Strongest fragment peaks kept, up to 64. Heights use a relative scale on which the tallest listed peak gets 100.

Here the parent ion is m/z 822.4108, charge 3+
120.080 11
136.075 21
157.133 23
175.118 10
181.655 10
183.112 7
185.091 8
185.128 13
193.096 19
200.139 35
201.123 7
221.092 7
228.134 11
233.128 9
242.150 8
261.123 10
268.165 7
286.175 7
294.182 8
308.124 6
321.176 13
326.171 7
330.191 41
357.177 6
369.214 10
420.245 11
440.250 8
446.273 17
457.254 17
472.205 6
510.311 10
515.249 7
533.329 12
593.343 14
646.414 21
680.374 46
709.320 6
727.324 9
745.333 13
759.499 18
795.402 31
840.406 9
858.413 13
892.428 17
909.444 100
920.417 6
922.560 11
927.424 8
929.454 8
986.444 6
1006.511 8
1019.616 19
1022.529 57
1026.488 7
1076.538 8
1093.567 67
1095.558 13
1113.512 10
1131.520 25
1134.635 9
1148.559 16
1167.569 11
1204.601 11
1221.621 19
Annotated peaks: imm F 120.080, a2 157.133, y1 175.118, b2 185.128, int. IN-CO 200.139, int. IN 228.134, int. LQ 242.150, b3-H2O 268.165, b3 286.175, int. DLQ 357.177, b4-H2O 369.214, b5-H2O 440.250, y4 446.273, y5 593.343, y6 680.374, b8-H2O 727.324, b8 745.333, y7 795.402, b9-H2O 840.406, b9 858.413, y8-NH3 892.428, y8 909.444, b10 929.454, y9 1022.529, y10-NH3 1076.538, y10 1093.567, b12-H2O 1113.512, b12 1131.520, y11-NH3 1204.601, y11 1221.621
Top candidate: ALTTAGDDLASDLQAINDSFGTLR [99%]
Modifications: none | Calculated monoisotopic mass: 2464.2082 Da | Source protein: Putative antitoxin VapB10 (vapB10, P9WLZ1) | Residues whose order the peaks leave open: A1-L2, T4-D8, S11-D12, G21-L23
Probably co-isolated: GYISGYFVTDPERQEAVLEDPYILLVSSK, 4+, precursor 822.92. Ions: b2 221.092, y3 321.176, y4 420.245, y5 533.329, y6 646.414, y7 759.499, y8 922.560, y9 1019.616, y10 1134.635

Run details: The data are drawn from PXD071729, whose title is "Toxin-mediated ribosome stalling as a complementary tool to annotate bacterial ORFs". The sample was taken from Mycobacterium tuberculosis H37Rv. The sample was digested using trypsin. The spectra were recorded on Orbitrap Eclipse.